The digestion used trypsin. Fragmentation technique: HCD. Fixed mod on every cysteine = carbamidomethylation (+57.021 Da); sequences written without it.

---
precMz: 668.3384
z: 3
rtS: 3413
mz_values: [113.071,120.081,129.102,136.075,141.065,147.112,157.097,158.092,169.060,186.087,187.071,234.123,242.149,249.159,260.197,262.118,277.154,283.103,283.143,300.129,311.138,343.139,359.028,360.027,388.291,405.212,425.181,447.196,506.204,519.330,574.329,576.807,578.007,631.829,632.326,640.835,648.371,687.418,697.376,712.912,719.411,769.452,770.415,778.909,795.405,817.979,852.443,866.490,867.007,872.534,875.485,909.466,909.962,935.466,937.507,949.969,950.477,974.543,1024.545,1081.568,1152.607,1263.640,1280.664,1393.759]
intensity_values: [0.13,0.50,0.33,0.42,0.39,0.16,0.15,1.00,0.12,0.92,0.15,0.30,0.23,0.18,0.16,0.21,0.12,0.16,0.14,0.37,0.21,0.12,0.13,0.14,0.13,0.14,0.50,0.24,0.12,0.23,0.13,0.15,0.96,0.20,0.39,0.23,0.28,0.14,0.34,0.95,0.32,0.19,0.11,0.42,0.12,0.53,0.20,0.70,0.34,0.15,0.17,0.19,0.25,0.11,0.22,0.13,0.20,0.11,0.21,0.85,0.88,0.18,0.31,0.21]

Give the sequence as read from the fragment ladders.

The uncharged mass of the precursor at m/z 668.3384 (3+) is 2001.993 Da.

Stepping through the y ions from the C-terminus, beginning from water plus a proton (19.018):
y1 147.112: +128.094 = K
y2 260.197: +113.085 = L/I
y3 388.291: +128.094 = K
y4 519.330: +131.039 = M
y5 648.371: +129.041 = E
y6 719.411: +71.040 = A
y8 937.507: +218.096 = a gap (could be A + F, in either order)
y9 1024.545: +87.038 = S
y10 1081.568: +57.023 = G
y11 1152.607: +71.039 = A
y12 1280.664: +128.057 = Q
y13 1393.759: +113.095 = L/I
What is left from the last y ion to MH+: 609.24 = unidentified residues

For the b series, read from the N-terminus and start from a proton (1.007):
b2 186.087: +185.080 = a gap (could be A + N, or G + Q, in either order)
b3 300.129: +114.042 = N
b4 447.196: +147.067 = F

b 447.196 plus y 1393.759 differs from the neutral mass plus two protons by 163.05 = Y

Partial sequence: <185.080>NFYLQAGS<218.096>AEMKLK. L = Leu or Ile.

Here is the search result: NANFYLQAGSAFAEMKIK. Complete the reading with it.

NA accounts for the 185.080 gap (calc. 185.080).
AF accounts for the 218.096 gap (calc. 218.106).
Whole peptide: calculated 2001.998 Da, measured 2001.993.

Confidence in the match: very high, 99%
Matched peaks: imm(F) at 120.08 | y1-18 at 129.10 | imm(Y) at 136.08 | y1 at 147.11 | a2 at 158.09 | b2-17 at 169.06 | b2 at 186.09 | internal NF-28 at 234.12 | internal LQ at 242.15 | internal YL-28 at 249.16 | y2 at 260.20 | internal NF at 262.12 | internal YL at 277.15 | b3-17 at 283.10 | internal FY-28 at 283.14 | b3 at 300.13 | internal FY at 311.14 | y3 at 388.29 | internal YLQ at 405.21 | internal NFY at 425.18 | b4 at 447.20 | y4 at 519.33 | y11^2+ at 576.81 | y12-18^2+ at 631.83 | y12-17^2+ at 632.33 | y12^2+ at 640.84 | y5 at 648.37 | y13^2+ at 697.38 | y6 at 719.41 | y14^2+ at 778.91 | y15^2+ at 852.44 | y16^2+ at 909.47 | y16^2+ isotope at 909.96 | y8 at 937.51 | y9 at 1024.55 | y10 at 1081.57 | y11 at 1152.61 | y12-17 at 1263.64 | y12 at 1280.66 | y13 at 1393.76